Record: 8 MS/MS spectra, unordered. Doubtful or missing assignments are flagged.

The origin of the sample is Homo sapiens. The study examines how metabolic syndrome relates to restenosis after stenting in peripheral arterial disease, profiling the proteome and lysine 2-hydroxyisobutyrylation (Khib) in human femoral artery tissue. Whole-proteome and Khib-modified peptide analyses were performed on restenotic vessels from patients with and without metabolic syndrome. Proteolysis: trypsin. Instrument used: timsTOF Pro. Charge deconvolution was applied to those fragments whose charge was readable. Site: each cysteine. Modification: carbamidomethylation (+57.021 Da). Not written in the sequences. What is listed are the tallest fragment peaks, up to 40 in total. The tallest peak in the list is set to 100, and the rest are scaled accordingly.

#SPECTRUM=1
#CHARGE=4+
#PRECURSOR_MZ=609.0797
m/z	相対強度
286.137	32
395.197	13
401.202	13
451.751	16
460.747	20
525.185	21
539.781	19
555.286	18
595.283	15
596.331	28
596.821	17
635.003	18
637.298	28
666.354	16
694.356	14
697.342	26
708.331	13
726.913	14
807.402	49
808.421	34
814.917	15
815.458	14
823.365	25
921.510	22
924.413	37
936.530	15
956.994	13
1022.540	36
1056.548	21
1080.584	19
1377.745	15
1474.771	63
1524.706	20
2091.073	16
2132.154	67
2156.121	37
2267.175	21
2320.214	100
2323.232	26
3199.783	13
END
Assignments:
815.458: y13^2
2132.154: y17
2320.214: y19
2156.121: b18
956.994: b16-NH3^2
Sequences that fit: {"LGMFNIQHCKKLSSWVLLMK": "45%"}
Precursor neutral mass: 2432.290 Da

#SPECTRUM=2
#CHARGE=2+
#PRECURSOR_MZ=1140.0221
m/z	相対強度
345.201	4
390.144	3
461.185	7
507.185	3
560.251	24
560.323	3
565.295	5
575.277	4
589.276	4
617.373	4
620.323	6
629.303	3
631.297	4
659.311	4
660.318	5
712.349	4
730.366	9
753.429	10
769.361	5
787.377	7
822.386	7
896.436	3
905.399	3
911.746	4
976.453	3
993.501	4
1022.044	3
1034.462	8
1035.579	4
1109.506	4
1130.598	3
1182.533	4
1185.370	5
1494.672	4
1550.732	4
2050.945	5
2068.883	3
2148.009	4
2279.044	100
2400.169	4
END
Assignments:
565.295: y5
822.386: y7
1034.462: y9
390.144: b3
461.185: b4
560.251: b5
659.311: b6
730.366: b7
787.377: b8
712.349: b7-H2O
769.361: b8-H2O
2279.044: parent
Sequences that fit: {"TQCAVVAGPDVFPDPCPGTYK": "90%"}
Monoisotopic mass: 2278.0398 Da
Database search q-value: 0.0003
Protein: Adhesion G protein-coupled receptor L3 (ADGRL3, Q9HAR2)
Position in protein: 95-115
Precursor neutral mass: 2278.030 Da

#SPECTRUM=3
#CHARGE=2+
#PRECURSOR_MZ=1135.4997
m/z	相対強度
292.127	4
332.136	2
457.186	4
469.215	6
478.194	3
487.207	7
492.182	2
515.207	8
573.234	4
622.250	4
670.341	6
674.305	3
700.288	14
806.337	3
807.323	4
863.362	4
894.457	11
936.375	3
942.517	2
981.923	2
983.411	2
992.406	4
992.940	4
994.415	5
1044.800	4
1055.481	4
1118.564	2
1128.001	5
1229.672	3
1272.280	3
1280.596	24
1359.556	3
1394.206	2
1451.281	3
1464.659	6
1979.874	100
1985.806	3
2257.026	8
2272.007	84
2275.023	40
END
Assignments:
469.215: y3
894.457: y7
1464.659: y12
292.127: b2
806.337: b6
863.362: b7
Sequences that fit: {"YQPCAWGQPQCPQSIMYR": "90%"}
Monoisotopic mass: 2268.9867 Da
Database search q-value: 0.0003
Protein: EMILIN-1 (EMILIN1, Q9Y6C2)
Position in protein: 82-99
Precursor neutral mass: 2268.985 Da

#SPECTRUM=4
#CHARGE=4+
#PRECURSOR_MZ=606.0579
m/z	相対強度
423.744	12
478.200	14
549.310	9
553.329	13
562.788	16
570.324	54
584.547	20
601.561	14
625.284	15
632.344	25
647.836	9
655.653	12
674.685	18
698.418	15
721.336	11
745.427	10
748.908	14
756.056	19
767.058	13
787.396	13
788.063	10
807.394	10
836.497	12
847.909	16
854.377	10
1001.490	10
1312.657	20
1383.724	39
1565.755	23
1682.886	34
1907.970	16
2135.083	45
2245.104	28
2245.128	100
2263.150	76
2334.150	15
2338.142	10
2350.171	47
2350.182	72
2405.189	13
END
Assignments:
854.377: y7
2350.171: y20
1001.490: b9
1383.724: b12
748.908: b13^2
601.561: parent-H2O^4
Sequences that fit: {"AISERPSYPVPWLAENETSFK": "90%"}
Monoisotopic mass: 2420.2012 Da
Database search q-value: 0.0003
Protein: Myosin-IIIa (MYO3A, Q8NEV4)
Position in protein: 1262-1282
Precursor neutral mass: 2420.202 Da

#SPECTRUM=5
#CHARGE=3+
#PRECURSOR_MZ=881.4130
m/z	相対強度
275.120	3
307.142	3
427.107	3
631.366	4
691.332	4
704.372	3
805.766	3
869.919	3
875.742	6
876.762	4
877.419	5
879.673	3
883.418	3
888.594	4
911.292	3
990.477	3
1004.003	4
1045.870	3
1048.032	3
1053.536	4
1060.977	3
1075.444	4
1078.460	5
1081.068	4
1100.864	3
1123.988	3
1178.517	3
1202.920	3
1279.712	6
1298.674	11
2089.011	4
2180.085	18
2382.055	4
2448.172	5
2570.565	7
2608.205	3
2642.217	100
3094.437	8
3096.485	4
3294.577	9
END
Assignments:
1279.712: y11
911.292: b7
1078.460: b18^2
631.366: y11-H2O^2
875.742: parent-NH3^3
2642.217: parent
Sequences that fit: {"DCWSTCTLSHDIHTPVNMQVLK": "60%"}
Precursor neutral mass: 2641.217 Da

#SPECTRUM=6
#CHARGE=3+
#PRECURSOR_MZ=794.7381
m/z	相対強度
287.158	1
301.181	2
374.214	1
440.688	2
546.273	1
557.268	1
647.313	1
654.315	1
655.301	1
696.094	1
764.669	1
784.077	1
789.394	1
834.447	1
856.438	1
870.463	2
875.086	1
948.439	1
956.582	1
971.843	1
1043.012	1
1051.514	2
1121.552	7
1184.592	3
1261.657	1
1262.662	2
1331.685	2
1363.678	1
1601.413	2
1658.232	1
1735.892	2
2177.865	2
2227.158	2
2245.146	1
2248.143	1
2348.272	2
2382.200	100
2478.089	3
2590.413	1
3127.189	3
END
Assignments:
374.214: y3
647.313: y6
1051.514: y10
1261.657: y12
2245.146: y20
440.688: b7^2
1121.552: b9
1331.685: b11
1735.892: b15
2382.200: parent
1262.662: y12 M+1
Sequences that fit: {"HDQQFHSLKPISGFITGDQAR": "90%"}
Monoisotopic mass: 2381.1876 Da
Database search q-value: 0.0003
Protein: Intersectin-1 (ITSN1, Q15811)
Position in protein: 25-45
Precursor neutral mass: 2381.192 Da

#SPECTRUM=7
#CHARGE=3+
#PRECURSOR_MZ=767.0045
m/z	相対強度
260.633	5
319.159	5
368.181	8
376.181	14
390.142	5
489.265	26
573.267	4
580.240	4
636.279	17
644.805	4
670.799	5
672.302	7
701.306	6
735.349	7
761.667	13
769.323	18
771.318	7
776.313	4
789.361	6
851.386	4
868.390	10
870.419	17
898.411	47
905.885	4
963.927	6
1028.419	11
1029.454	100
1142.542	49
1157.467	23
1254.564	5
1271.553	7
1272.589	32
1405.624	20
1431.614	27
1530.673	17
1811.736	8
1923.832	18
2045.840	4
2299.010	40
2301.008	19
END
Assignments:
1142.542: y9
1271.553: y10
636.279: y10^2
1028.419: b9
1157.467: b10
1254.564: y10-NH3
1811.736: y15-NH3
905.885: y15-H2O^2
Sequences that fit: {"(pyro)-QPVYEEPSDEVEAMTYLCR": "60%"}
Precursor neutral mass: 2297.992 Da

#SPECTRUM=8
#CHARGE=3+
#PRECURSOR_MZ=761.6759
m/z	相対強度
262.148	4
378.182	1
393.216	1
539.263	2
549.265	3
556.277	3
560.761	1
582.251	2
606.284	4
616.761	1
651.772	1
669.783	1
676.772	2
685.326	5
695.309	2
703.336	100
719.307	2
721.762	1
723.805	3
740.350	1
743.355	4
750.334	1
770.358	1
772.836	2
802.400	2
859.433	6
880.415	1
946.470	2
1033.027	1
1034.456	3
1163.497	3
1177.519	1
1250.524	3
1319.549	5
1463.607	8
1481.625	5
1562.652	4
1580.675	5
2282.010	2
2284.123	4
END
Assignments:
262.148: y2
549.265: y5
606.284: y6
703.336: y7
802.400: y8
859.433: y9
946.470: y10
560.761: y12^2
393.216: b3
556.277: b4
685.326: y7-H2O
616.761: b10-NH3^2
1319.549: b11-NH3
1463.607: b13-NH3
1562.652: b14-NH3
2282.010: parent
Sequences that fit: {"KYTYNYEAESSSGVPGTADSR at M+1": "90%"}
Monoisotopic mass: 2281.0135 Da
Precursor neutral mass: 2282.006 Da (M+1 peak)